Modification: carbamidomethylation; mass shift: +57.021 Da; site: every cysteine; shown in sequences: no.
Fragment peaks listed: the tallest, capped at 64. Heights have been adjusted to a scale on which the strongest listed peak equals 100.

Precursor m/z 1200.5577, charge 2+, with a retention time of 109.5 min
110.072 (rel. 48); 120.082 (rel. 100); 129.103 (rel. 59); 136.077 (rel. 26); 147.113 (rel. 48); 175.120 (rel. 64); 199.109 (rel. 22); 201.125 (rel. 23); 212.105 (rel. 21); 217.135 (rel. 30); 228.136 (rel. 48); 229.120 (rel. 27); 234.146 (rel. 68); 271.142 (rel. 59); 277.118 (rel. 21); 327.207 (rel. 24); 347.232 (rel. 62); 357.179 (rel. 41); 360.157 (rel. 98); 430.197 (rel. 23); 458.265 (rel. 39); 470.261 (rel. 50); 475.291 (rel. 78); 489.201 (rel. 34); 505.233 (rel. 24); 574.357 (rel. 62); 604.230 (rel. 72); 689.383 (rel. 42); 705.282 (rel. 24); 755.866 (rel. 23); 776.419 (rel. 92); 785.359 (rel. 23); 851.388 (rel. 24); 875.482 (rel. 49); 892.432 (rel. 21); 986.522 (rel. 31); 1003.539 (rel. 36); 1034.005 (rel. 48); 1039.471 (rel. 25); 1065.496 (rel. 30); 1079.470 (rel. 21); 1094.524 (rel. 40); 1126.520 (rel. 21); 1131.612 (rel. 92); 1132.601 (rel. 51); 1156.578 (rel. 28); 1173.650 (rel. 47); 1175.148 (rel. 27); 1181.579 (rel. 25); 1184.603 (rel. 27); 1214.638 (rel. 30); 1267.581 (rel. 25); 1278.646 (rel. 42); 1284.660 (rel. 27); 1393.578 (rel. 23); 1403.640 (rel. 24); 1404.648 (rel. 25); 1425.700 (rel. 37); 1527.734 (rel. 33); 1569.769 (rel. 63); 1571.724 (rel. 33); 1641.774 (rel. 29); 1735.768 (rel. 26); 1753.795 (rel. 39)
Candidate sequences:
1. VGNPFDEDTFM[+15.9949]GAQVSDVQLSK - very high, 99%
Calculated mass: 2399.0951 Da | Error: +2.4 ppm | Backbone bonds with an ion: 14 of 21 | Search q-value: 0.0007 | From protein: Aldehyde dehydrogenase (NAD(P)(+)) (ALD5, A0A1D8PGT5) | Neutral mass: 2399.101 Da | Stretches of unproven order: V1-N3, P4-E7, D8-T9, G12-A13
What each peak is: F immonium 120.08, a2 129.10, y1 147.11, int LS 201.13, int NP 212.11, int QV 228.14, y2 234.15, b3 271.14, y3 347.23, int PFD 360.16, int QVSD 430.20, y4-NH3 458.27, y4 475.29, int PFDE 489.20, y5 574.36, int PFDED 604.23, y6 689.38, y7 776.42, y8 875.48, y9-NH3 986.52, y9 1003.54, y19++ 1065.50, y11 1131.61, y12-CH4SO 1214.64, y12 1278.65, y13 1425.70, y15 1641.77, y16-NH3 1753.80

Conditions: Source species: Candida albicans. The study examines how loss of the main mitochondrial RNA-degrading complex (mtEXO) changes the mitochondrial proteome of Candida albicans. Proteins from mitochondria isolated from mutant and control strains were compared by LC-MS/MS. Recorded for this sample: material: isolated mitochondria; extract: FASP trypsin digest. Proteins were proteolysed with trypsin. Spectra were acquired by HCD fragmentation; the instrument was LTQ Orbitrap Elite.